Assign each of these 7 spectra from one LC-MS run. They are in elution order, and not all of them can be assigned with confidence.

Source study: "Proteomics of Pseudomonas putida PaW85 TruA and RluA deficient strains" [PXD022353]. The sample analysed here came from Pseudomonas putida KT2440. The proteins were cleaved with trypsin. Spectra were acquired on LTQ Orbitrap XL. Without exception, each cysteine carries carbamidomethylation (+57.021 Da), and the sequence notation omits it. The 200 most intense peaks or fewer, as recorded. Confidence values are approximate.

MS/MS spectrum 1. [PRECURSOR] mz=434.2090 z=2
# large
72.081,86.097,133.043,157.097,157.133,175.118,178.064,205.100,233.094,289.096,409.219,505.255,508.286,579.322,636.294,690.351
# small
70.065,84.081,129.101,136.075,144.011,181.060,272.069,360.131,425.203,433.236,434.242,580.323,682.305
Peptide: CQAVFSR
Conf.: 95%
Labelled peaks:
m/z 72.081: immonium V
m/z 133.043: a1
m/z 175.118: y1
m/z 272.069: b2-NH3
m/z 289.096: b2
m/z 360.131: b3
m/z 409.219: y3
m/z 425.203: precursor-H2O++
m/z 508.286: y4
m/z 579.322: y5
m/z 580.323: y5 isotope
m/z 690.351: y6-NH3

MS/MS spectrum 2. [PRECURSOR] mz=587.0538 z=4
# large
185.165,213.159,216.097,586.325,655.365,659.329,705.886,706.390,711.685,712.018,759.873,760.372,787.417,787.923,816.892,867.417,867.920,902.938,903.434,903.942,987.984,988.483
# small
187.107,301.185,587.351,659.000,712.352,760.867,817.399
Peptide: VLSAGIATNPNHRPQQDELER
Conf.: 90%
Labelled peaks:
m/z 185.165: a2
m/z 213.159: b2
m/z 216.097: TN internal
m/z 659.000: y17+++
m/z 659.329: y17+++ isotope
m/z 705.886: b14-H2O++
m/z 706.390: b14-H2O++ isotope
m/z 711.685: y19+++
m/z 712.018: y19+++ isotope
m/z 712.352: y19+++ 2nd isotope
m/z 759.873: y12++
m/z 760.372: y12++ isotope
m/z 760.867: y12++ 2nd isotope
m/z 816.892: y13++
m/z 817.399: y13++ isotope
m/z 867.417: y14++
m/z 867.920: y14++ isotope
m/z 902.938: y15++
m/z 903.434: y15++ isotope
m/z 903.942: y15++ 2nd isotope
m/z 987.984: y17++
m/z 988.483: y17++ isotope

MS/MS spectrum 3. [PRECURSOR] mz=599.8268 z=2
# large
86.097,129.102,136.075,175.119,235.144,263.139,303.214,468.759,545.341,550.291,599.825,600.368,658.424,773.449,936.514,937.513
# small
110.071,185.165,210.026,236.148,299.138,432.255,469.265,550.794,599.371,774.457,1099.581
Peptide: VYYDLLEKR
Conf.: 99%
Labelled peaks:
m/z 86.097: immonium L/I
m/z 136.075: immonium Y
m/z 175.119: y1
m/z 235.144: a2
m/z 236.148: a2 isotope
m/z 263.139: b2
m/z 303.214: y2
m/z 432.255: y3
m/z 468.759: y7++
m/z 469.265: y7++ isotope
m/z 545.341: y4
m/z 550.291: y8++
m/z 550.794: y8++ isotope
m/z 599.825: precursor++
m/z 658.424: y5
m/z 773.449: y6
m/z 774.457: y6 isotope
m/z 936.514: y7
m/z 937.513: y7 isotope
m/z 1099.581: y8

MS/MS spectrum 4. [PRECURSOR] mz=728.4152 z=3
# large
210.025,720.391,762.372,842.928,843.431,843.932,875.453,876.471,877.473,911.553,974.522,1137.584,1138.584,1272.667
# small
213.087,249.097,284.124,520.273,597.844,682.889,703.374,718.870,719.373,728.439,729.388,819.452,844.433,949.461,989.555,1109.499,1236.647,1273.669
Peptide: KKPLETLTPDALGVSLASTNK
Conf.: 90%
Labelled peaks:
m/z 284.124: PDA internal
m/z 520.273: y5
m/z 597.844: b11++
m/z 682.889: b13++
m/z 703.374: y7-NH3
m/z 720.391: y7
m/z 819.452: y8
m/z 876.471: y9
m/z 877.473: y9 isotope
m/z 911.553: b8
m/z 989.555: y10
m/z 1272.667: y13
m/z 1273.669: y13 isotope

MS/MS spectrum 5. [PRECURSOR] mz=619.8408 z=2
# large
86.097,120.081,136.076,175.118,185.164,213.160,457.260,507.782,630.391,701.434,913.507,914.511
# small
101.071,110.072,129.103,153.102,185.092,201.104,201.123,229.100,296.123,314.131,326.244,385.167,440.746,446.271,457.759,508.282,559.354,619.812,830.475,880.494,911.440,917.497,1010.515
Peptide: [Gln->pyro-Glu]-QLPSEAALSLAR
Conf.: 99%
Labelled peaks:
m/z 86.097: immonium L/I
m/z 101.071: immonium Q
m/z 175.118: y1
m/z 185.092: PS internal
m/z 201.123: LS internal
m/z 296.123: PSE-H2O internal
m/z 314.131: PSE internal
m/z 446.271: y4
m/z 507.782: y10++
m/z 508.282: y10++ isotope
m/z 559.354: y5
m/z 630.391: y6
m/z 701.434: y7
m/z 830.475: y8
m/z 917.497: y9

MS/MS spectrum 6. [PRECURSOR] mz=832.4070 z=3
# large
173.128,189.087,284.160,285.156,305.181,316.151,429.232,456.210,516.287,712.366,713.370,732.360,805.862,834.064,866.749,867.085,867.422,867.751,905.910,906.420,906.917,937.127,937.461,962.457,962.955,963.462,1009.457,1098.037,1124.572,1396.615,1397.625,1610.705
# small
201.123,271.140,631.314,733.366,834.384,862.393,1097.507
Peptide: STLGNVLSIDVCNLCHPFYTGK
Conf.: 90%
Labelled peaks:
m/z 173.128: LS-CO internal
m/z 189.087: b2
m/z 201.123: LS internal
m/z 271.140: GNV internal
m/z 284.160: b3-H2O
m/z 285.156: LGN internal
m/z 305.181: y3
m/z 316.151: SID internal
m/z 429.232: LSID internal
m/z 456.210: b5-NH3
m/z 712.366: y6
m/z 713.370: y6 isotope
m/z 805.862: y13++
m/z 862.393: y14++
m/z 905.910: y15++
m/z 962.457: y16++
m/z 962.955: y16++ isotope
m/z 963.462: y16++ 2nd isotope
m/z 1009.457: y8
m/z 1097.507: y19++
m/z 1396.615: y11
m/z 1397.625: y11 isotope
m/z 1610.705: y13

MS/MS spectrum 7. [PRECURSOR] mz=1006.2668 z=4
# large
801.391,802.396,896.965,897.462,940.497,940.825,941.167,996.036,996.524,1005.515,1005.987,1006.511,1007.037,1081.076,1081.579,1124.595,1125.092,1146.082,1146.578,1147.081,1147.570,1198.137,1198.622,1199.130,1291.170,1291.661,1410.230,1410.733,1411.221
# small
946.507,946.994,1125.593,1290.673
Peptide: LSMAGLEVDSVTPAAGQFSGIVVGEILATEQHPDADKLR
Conf.: 60%
Labelled peaks:
m/z 896.965: y16++
m/z 897.462: y16++ isotope
m/z 940.497: y27+++
m/z 940.825: y27+++ isotope
m/z 941.167: y27+++ 2nd isotope
m/z 946.507: y17++
m/z 996.036: y18++
m/z 1081.076: y20++
m/z 1081.579: y20++ isotope
m/z 1124.595: y21++
m/z 1125.092: y21++ isotope
m/z 1125.593: y21++ 2nd isotope
m/z 1198.137: y22++
m/z 1290.673: y24++
m/z 1291.170: y24++ isotope
m/z 1291.661: y24++ 2nd isotope
m/z 1410.230: y27++
m/z 1410.733: y27++ isotope